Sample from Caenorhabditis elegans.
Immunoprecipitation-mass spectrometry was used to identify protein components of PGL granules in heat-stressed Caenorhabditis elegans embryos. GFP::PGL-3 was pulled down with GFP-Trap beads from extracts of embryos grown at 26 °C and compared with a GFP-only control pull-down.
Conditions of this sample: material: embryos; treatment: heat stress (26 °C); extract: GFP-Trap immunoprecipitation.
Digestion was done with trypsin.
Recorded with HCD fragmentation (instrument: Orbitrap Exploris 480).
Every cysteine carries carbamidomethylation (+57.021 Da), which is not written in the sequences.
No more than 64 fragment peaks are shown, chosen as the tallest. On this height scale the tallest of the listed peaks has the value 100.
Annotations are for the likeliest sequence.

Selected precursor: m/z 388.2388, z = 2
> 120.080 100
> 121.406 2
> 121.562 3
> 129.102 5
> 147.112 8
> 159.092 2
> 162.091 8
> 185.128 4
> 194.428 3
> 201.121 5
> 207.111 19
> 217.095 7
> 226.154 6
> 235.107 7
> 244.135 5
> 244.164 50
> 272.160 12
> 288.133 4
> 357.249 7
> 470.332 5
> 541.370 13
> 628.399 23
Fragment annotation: 120.080 imm F, 244.164 y2+, 628.399 y6+, 207.111 a2+, 541.370 y5+, 272.160 int SAL, 147.112 y1+, 217.095 b2-H2O+, 357.249 y3+, 235.107 b2+, 226.154 y2-H2O+, 129.102 y1-H2O+, 470.332 y4+, 288.133 b3-H2O+, 185.128 int AL
Best hit: FSALLPK, probability 99%
Elemental formula: C38H62N8O9; Monoisotopic mass: 774.4640 Da; Precursor error: -1.2 ppm; Matched intensity: 91%; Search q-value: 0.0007; Source protein: Exosome complex component CSL4 homolog (exos-1, Q9XXD2); Position in protein: 106-112; Protein's organism: Caenorhabditis elegans